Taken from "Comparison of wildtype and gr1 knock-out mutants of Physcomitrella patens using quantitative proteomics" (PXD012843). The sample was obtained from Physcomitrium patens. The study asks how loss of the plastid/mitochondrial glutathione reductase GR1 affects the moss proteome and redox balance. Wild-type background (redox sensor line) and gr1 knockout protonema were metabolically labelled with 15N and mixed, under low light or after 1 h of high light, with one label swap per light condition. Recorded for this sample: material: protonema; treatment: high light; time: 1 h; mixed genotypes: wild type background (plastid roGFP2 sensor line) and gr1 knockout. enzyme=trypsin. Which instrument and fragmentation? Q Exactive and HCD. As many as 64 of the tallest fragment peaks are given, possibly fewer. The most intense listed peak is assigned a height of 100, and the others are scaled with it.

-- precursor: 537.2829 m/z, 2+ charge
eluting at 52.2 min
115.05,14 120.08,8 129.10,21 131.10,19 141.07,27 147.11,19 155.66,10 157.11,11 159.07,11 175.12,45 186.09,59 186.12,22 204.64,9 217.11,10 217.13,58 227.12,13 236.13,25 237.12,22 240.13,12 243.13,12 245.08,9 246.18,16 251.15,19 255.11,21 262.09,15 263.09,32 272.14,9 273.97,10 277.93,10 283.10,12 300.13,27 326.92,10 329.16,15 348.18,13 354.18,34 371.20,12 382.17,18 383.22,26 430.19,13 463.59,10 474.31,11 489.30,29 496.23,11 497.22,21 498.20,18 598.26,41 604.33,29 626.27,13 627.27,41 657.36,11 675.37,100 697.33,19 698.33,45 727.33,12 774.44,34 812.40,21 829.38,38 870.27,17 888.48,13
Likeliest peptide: GGANVADGSVVK, probability 0.99
Modified residues: none
Formula: C44H76N14O17
Calculated mass: 1072.5513 Da
Explained intensity: 31%
Source protein: CBM20 domain-containing protein (LOC112295256, A0A2K1J155)
Measured neutral mass: 1072.551 Da
Peak annotations: 675.37 y7 | 186.09 b3 | 774.44 y8 | 604.33 y6 | 489.30 y5 | 300.13 b4 | 129.10 y1-H2O | 147.11 y1 | 382.17 b5-NH3 | 246.18 y2 | 115.05 b2 | 888.48 y9 | 283.10 b4-NH3 | 657.36 y7-H2O